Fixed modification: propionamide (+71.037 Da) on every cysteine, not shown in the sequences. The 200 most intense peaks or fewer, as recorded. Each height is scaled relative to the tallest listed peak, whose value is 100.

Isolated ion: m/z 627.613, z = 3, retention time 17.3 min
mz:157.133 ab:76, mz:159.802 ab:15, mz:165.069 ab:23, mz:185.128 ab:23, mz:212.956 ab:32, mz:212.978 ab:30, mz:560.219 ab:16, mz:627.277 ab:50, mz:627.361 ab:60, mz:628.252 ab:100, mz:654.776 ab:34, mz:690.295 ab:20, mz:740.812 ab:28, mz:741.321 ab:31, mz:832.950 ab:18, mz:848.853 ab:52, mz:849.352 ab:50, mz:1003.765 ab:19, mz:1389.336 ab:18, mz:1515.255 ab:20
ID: ALSETACEDSEENKQR 90%
Modifications: only the fixed ones
Matched intensity: 40%
Bond coverage: 4 of 15
From protein: Volume-regulated anion channel subunit LRRC8D (LRRC8D, A4IFE5)
Protein positions: 212-227
Residues whose order the peaks leave open: A1-L2, S3-E4, C7-R16
Annotated peaks: 157.133 [a2], 848.853 [y14++], 849.352 [y14++ isotope], 654.776 [y10++], 740.812 [y12++], 185.128 [b2], 690.295 [y11++]

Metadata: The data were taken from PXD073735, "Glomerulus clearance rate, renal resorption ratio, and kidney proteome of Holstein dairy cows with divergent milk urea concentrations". The sample analysed here came from Bos taurus. Sample details: strain: German Holstein; material: kidney cortex and medulla; medium: total mixed ration, 15% crude protein. The sample was digested using trypsin. Instrument for these spectra: Q Exactive HF.